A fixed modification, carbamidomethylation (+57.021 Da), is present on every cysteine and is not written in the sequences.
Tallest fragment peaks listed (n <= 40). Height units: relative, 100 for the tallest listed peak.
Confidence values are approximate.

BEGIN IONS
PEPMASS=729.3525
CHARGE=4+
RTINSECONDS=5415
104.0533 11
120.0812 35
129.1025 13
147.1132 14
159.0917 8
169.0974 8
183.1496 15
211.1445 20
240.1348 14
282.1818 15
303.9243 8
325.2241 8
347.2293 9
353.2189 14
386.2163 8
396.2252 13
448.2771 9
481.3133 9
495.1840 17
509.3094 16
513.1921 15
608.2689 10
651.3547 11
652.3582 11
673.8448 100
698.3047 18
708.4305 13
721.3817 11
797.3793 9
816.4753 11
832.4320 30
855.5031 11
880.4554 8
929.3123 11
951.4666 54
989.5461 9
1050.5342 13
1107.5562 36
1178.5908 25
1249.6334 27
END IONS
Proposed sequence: HYGPGWVSMANAGKDTN[Deamidated]GSQFFITTVK
Posterior probability: 60%
Other contenders: HYGPGWVSMAN[Deamidated]AGKDTNGSQFFITTVK, 10%
Labelled peaks (top candidate): M immonium = 104.05 | F immonium = 120.08 | y1-18 = 129.10 | y1 = 147.11 | W immonium = 159.09 | y3 = 347.23 | y4 = 448.28 | b6 = 698.30 | y6 = 708.43 | b7 = 797.38 | y7 = 855.50

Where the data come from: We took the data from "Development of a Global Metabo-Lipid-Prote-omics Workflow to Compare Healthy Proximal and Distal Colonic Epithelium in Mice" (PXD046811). The material is from Mus musculus. Sample details: genotype: wild type; health: healthy. Digestion was done with trypsin. Peptides were fragmented with HCD and the spectra were recorded on Q Exactive HF-X.